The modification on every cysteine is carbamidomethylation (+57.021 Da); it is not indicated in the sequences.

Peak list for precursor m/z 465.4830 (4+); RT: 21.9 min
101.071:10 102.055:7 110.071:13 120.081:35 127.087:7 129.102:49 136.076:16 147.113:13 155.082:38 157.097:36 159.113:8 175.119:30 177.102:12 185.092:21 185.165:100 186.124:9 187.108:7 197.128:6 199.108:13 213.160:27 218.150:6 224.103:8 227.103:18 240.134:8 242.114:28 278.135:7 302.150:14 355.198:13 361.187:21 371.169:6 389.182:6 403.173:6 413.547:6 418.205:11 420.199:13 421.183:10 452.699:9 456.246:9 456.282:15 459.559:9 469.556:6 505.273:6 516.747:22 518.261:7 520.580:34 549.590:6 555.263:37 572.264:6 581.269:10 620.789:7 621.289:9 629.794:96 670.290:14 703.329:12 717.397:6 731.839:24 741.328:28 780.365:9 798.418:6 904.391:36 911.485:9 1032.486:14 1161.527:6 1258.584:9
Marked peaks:
immonium Q 101.07
immonium E 102.06
immonium H 110.07
immonium F 120.08
internal PG-CO 127.09
immonium Y 136.08
internal PG 155.08
internal SP-CO 157.10
internal VS-CO 159.11
y1 175.12
internal SP 185.09
a2 185.17
internal VS 187.11
internal PE-CO 199.11
b2 213.16
y5 3+ 224.10
internal PE 227.10
internal SPG 242.11
y4 2+ 278.14
internal PGF 302.15
internal PEK 355.20
y6 2+ 371.17
internal SPGF 389.18
y3 418.21
y10 3+ 420.20
y7 2+ 452.70
y8 2+ 516.75
internal PEKY 518.26
y13 3+ 520.58
y14 3+ 549.59
y4 555.26
y9-H2O 2+ 572.26
y9 2+ 581.27
y10-H2O 2+ 620.79
y10-H2O 2+ M+1 621.29
y10 2+ 629.79
y5 670.29
y11 2+ 703.33
y12 2+ 731.84
y6 741.33
y13 2+ 780.37
y7 904.39
y8 1032.49
y9 1161.53
y10 1258.58
Best match: LVSPGFPEKYADHQDR
Posterior probability: 99%
Monoisotopic mass: 1857.9010 Da
Mass error: +1.0 ppm
Share of listed intensity explained: 81%
Cleavages seen: 13 of 15
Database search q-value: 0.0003
Protein: Mannan-binding lectin serine protease 2 (Masp2, Q91WP0)
Protein's organism: Mus musculus
Observed mass: 1857.903 Da
Order taken from the database: L1-V2, Q14-D15

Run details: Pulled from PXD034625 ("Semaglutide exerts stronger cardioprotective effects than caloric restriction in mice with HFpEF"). Derived from Mus musculus. Cleavage enzyme: trypsin. Which fragmentation method? HCD.